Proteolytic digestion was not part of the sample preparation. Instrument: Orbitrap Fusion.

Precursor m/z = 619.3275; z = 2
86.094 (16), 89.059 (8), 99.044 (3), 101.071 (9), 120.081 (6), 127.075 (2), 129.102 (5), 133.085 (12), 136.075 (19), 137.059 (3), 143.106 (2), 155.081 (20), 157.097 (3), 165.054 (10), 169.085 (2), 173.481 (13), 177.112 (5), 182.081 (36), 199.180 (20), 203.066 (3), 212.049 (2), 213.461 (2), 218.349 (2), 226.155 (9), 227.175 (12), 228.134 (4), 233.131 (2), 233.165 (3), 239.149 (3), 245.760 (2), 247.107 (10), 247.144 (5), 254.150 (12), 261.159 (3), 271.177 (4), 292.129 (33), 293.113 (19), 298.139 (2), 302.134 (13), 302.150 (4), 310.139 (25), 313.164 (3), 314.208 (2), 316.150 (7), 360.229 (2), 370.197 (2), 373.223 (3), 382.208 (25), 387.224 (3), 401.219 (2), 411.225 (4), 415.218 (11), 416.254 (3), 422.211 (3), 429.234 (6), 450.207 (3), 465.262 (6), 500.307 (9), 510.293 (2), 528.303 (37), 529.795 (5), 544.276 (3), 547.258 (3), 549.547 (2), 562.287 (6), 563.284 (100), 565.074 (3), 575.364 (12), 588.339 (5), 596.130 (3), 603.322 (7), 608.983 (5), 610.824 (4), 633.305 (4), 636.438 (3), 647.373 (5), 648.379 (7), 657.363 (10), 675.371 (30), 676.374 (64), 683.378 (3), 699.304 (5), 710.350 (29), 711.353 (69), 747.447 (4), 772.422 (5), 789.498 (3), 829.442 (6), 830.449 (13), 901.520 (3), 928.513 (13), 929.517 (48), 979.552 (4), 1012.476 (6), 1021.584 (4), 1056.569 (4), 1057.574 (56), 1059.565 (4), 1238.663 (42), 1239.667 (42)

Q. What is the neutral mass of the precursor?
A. By the relation M = (m/z − 1.00728) × 2, M is 1236.640 Da.

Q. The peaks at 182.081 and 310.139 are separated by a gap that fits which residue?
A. The match is glutamine (Q): gap 128.058, residue mass 128.059.

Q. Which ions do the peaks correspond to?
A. {"y1": 182.081, "y2": 310.139, "y5": 563.284, "y6": 710.350, "b2": 227.175, "b3": 314.208, "b4": 429.234, "b5": 528.303, "b6": 675.371, "b7": 772.422, "b8": 829.442, "b9": 928.513, "b10": 1056.569, "y2-H2O": 292.129, "y2-NH3": 293.113, "b4-H2O": 411.225, "b5-H2O": 510.293, "b6-H2O": 657.363, "a2": 199.180, "a5": 500.307, "a6": 647.373, "internal PGV": 254.150, "internal LSD-H2O": 298.139, "internal SDV": 302.134, "internal FPG": 302.150, "internal LSD": 316.150, "internal PGVQ": 382.208, "internal VFPG": 401.219, "internal LSDV": 415.218, "imm L/I": 86.094, "imm Q": 101.071, "imm F": 120.081, "imm Y": 136.075}

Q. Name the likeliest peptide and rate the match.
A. LLSDVFPGVQY, very high, 99%

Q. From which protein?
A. Cytoplasmic dynein 1 heavy chain 1 (DYNC1H1, Q14204), residues 2160 to 2170.